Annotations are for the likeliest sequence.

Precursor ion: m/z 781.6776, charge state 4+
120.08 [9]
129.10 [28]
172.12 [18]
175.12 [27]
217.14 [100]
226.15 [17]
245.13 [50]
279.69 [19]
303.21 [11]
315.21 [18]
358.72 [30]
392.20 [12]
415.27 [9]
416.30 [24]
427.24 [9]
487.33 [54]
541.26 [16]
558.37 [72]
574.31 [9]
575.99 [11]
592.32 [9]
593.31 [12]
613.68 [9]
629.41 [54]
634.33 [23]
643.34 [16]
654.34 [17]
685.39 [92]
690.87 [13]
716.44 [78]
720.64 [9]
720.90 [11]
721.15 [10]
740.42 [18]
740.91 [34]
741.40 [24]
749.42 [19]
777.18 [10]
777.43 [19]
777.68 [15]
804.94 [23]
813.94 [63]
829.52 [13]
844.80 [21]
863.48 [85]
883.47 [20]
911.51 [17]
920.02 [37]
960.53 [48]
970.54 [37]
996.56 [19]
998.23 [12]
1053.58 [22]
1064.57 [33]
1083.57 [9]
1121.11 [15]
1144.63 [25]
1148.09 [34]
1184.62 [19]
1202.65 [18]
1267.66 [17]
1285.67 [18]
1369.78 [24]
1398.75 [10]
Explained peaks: {"175.12": "y1 +R", "303.21": "y2 +K", "416.30": "y3 +I", "487.33": "y4 +A", "558.37": "y5 +A", "279.69": "y5++", "629.41": "y6 +A", "315.21": "y6++", "716.44": "y7 +S", "358.72": "y7++", "829.52": "y8 +L", "415.27": "y8++", "1144.63": "y11 +GEE", "1369.78": "y13 +PK", "685.39": "y13++", "863.48": "y16++ +VEQ", "575.99": "y16+++", "920.02": "y17++ +L", "613.68": "y17+++", "970.54": "y18++ +T", "1064.57": "y20++ +GM", "1121.11": "y21++ +L", "1202.65": "y22++ +Y", "844.80": "y23+++ +K", "911.51": "y25+++ +SL", "960.53": "y26+++ +F", "720.64": "y26++++", "998.23": "y27+++ +L", "245.13": "b2 +ML", "392.20": "b3 +F", "592.32": "b5 +SL", "883.47": "b7 +KY", "996.56": "b8 +L", "1053.58": "b9 +G", "1184.62": "b10 +M", "1285.67": "b11 +T", "643.34": "b11++", "1398.75": "b12 +L", "749.42": "b13++ +V", "813.94": "b14++ +E", "1083.57": "b19++", "1148.09": "b20++ +E", "574.31": "b5-H2O", "1267.66": "b11-H2O", "634.33": "b11-H2O++", "690.87": "b12-H2O++", "804.94": "b14-H2O++", "217.14": "a2", "777.18": "precursor-H2O++++", "777.43": "precursor-NH3++++", "226.15": "internal-PK", "541.26": "internal-PKGEE", "654.34": "internal-PKGEEL", "120.08": "imm(F)", "720.90": "y26++++ M+1", "721.15": "y26++++ M+2", "777.68": "precursor-NH3++++ M+1"}
Top candidate: MLFSLKYLGMTLVEQPKGEELSAAAIKR (near certain)
Mods: none; Mass error: -1.9 ppm; Intensity explained: 91%; Bonds covered: 24 of 27; Source protein: Low density lipoprotein receptor adapter protein 1 (LDLRAP1, Q5SW96); Position in protein: 46-73; Protein's organism: Homo sapiens; Neutral mass: 3122.681 Da; Residues the ladder does not order: S4-L5, P16-K17, G18-E19

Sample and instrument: Sample organism: Homo sapiens. Fragmentation was carried out by HCD.